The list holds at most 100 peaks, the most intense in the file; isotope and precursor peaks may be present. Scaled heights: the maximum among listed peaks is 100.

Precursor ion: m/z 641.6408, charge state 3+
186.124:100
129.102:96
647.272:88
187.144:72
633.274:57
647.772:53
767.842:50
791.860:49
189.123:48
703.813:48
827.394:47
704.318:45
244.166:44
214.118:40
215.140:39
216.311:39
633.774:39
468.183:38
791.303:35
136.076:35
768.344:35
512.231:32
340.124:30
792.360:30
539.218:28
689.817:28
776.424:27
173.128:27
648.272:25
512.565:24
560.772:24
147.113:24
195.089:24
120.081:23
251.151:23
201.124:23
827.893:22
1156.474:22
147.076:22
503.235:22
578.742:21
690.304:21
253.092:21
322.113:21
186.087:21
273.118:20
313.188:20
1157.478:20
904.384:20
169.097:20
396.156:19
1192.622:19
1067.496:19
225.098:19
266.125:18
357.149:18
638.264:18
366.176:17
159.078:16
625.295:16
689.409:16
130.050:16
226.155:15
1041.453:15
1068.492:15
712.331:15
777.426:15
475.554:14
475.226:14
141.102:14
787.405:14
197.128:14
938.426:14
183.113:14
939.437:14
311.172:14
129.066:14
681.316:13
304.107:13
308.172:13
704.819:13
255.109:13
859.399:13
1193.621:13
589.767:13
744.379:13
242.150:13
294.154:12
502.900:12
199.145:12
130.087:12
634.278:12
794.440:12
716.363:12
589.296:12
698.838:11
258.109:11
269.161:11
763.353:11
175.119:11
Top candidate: DSHQAHDIHDHLQVTLG, 0.99
Modified residues: none
Calculated monoisotopic mass: 1921.9031 Da
Error: -1.3 ppm
Share of listed intensity explained: 29%
Cleavage: one end was not made by the enzyme
Order not shown by the fragments: D1-H3, H6-D7, V14-T15, L16-G17
Fragment matches: 189.123: y2 | 322.113: b3-H2O | 340.124: b3 | 366.176: HDI internal | 396.156: b7²⁺ | 468.183: b4 | 503.235: HDIH internal | 539.218: b5 | 578.742: b10²⁺ | 638.264: b11-H2O²⁺ | 647.272: b11²⁺ | 647.772: b11²⁺ M+1 | 648.272: b11²⁺ M+2 | 703.813: b12²⁺ | 704.318: b12²⁺ M+1 | 704.819: b12²⁺ M+2 | 767.842: b13²⁺ | 768.344: b13²⁺ M+1 | 791.303: b7 | 904.384: b8 | 1041.453: b9 | 1156.474: b10 | 1157.478: b10 M+1

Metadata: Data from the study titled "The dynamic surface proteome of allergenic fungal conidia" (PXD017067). Sample details: organism: Alternaria alternata; material: resting conidia. Enzyme used for proteolysis: trypsin. MS instrument: Q Exactive.